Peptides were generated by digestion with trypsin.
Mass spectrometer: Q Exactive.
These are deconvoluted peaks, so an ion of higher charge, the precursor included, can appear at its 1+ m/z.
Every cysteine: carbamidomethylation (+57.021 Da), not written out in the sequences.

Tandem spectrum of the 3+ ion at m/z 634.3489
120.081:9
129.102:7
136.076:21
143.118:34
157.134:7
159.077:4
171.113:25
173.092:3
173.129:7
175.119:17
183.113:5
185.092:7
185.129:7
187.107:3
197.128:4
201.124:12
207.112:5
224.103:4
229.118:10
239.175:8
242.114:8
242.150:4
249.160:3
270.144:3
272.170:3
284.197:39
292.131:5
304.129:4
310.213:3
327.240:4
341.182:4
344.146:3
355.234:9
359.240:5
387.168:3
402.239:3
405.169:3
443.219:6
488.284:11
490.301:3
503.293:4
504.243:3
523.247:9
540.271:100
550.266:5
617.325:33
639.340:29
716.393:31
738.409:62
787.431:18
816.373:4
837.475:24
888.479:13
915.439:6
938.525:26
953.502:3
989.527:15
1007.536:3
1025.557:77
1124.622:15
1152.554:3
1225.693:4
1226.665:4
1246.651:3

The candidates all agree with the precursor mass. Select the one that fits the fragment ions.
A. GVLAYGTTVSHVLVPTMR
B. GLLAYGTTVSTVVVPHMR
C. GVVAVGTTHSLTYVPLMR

Candidate B.

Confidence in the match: 99%
Ion assignments: 175.119 [y(1)], 443.219 [y(3)], 540.271 [y(4)], 639.340 [y(5)], 738.409 [y(6)], 837.475 [y(7)], 938.525 [y(8)], 1025.557 [y(9)], 1124.622 [y(10)], 171.113 [b(2)], 284.197 [b(3)], 355.234 [b(4)], 523.247 [y(4)-NH3], 143.118 [a(2)], 327.240 [a(4)], 157.134 [internal LA-CO], 159.077 [internal GT], 173.129 [internal TV-CO], 183.113 [internal TV-H2O], 185.129 [internal LA], 187.107 [internal VS], 197.128 [internal VP], 201.124 [internal TV], 292.131 [internal AYG], 136.076 [imm(Y)]